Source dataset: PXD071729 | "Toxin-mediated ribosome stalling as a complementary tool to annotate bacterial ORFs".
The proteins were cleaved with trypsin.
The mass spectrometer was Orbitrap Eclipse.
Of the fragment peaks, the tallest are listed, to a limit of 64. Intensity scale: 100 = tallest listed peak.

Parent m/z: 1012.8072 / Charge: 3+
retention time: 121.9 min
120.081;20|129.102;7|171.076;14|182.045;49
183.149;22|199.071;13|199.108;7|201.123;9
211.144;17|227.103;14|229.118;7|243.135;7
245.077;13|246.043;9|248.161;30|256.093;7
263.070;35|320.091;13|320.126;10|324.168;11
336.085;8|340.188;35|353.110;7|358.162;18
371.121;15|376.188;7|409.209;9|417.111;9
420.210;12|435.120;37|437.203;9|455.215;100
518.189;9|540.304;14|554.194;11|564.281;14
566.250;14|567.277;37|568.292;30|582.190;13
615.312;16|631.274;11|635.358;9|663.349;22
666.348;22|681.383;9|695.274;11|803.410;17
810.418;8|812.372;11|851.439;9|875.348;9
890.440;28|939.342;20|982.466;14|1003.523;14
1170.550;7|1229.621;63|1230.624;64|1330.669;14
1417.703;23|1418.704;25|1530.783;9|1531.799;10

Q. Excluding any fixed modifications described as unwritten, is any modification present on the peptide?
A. Yes, it carries oxidation on M2.

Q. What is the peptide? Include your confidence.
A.
1. DM(+15.99)GDFLDEPLEDILSTPEISHVFGDTK, 0.99

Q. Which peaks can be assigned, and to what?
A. 455.22: int. LDEP, 1230.62: y11 M+1, 1229.62: y11, 567.28: y5, 435.12: b4, 340.19: int. EPL, 263.07: b2, 248.16: y2, 890.44: y8, 1418.70: y13 M+1, 1417.70: y13, 663.35: int. PEISHV, 666.35: y6, 120.08: imm(F), 939.34: b8, 358.16: int. LDE, 803.41: y7, 615.31: y11 2+, 371.12: b4-CH4SO, 564.28: int. PEISH, 1330.67: y12, 1003.52: y9, 320.09: b3, 582.19: b5, 199.07: b2-CH4SO, 420.21: y4, 695.27: b6, 324.17: int. SHV, 554.19: a5, 631.27: b6-CH4SO, 1531.80: y14 M+1, 320.13: int. GDF, 1530.78: y14, 681.38: int. PLEDIL, 875.35: b8-CH4SO, 518.19: b5-CH4SO, 417.11: b4-H2O, 129.10: y1-H2O, 376.19: int. DFL, 256.09: b3-CH4SO

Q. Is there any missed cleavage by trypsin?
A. Zero missed sites.

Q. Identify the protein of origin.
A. Probable inactive lipase Rv1592c (Rv1592c, P9WK89), residues 304 to 330.